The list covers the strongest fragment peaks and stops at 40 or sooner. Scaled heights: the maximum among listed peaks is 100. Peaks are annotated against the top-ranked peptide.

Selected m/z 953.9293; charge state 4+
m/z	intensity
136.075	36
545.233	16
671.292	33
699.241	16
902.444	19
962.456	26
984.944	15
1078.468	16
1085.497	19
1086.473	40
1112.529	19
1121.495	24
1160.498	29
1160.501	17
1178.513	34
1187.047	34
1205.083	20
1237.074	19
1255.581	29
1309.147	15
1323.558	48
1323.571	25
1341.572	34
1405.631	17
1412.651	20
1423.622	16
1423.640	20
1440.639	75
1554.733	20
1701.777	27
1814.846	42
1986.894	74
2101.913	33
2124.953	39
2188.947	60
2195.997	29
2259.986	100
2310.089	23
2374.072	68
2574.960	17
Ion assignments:
2259.986: y22
1440.639: b12
1986.894: y19
2188.947: y21
1323.558: b11-H2O
1814.846: y17
1086.473: y21-NH3 2+
2124.953: y21-CH4SO
136.075: imm(Y)
1178.513: b10
1341.572: b11
1187.047: y23 2+
2101.913: y20
671.292: b11 2+
2195.997: y22-CH4SO
1255.581: y12
1701.777: y16
1121.495: b20-NH3 2+
1412.651: a12
1554.733: y15
902.444: y9
1160.501: b10-H2O
1423.622: b12-NH3
545.233: b5-H2O
984.944: y19-H2O 2+
First choice: EGYNVVDHYTYVLASDGDLM[+15.9949]EGISHEAASFAGHNK [0.90]
PTMs: oxidation on M20
Formula: C166H242N44O58S
Calculated mass: 3811.7060 Da
Protein match: Transketolase (tkt, P66962)
Protein positions: 141-175
Neutral mass: 3811.688 Da
Order taken from the database: E1-T10, G17-D18, E21-I23, S24-E26, A27-K35

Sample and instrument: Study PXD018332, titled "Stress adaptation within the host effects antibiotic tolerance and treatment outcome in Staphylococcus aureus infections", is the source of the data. Origin (species): Staphylococcus aureus. The sample: extract: insoluble protein fraction, trypsin digest. Peptides were generated by digestion with trypsin. Acquisition instrument: Q Exactive.